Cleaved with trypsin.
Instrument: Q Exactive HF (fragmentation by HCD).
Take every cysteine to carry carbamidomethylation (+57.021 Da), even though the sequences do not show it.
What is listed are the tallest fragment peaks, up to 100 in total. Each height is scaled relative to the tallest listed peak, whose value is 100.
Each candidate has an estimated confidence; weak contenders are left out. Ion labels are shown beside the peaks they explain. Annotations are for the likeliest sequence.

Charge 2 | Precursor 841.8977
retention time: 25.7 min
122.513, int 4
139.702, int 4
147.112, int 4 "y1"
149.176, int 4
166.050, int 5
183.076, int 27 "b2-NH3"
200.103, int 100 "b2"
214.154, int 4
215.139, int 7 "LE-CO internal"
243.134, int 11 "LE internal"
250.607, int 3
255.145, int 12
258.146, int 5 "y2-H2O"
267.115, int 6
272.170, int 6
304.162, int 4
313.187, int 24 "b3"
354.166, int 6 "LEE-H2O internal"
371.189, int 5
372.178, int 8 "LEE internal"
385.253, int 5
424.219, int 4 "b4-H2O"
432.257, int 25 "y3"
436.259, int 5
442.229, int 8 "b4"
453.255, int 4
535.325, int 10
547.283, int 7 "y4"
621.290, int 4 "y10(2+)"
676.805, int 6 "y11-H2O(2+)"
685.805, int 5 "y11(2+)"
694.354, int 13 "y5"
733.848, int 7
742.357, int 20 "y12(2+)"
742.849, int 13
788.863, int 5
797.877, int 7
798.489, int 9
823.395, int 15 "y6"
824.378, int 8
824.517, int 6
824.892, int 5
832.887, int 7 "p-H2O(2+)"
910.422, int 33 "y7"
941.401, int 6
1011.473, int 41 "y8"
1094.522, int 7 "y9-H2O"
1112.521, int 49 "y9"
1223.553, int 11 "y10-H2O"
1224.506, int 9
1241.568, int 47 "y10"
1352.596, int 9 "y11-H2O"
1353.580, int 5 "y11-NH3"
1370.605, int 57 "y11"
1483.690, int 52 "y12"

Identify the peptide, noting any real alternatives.
AQLEETTSEFDREK (very strong, 99%)

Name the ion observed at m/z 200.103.
The ion at m/z 200.103 is b2, corresponding to the first 2 residues (AQ), charge 1+.

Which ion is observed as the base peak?
The peak at m/z 200.103 comes from b2, that is, the first 2 residues (AQ), charge 1+.

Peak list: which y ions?
y1, y3, y4, y5, y6, y7, y8, y9, y10, y11 and y12.

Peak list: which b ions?
b2, b3 and b4.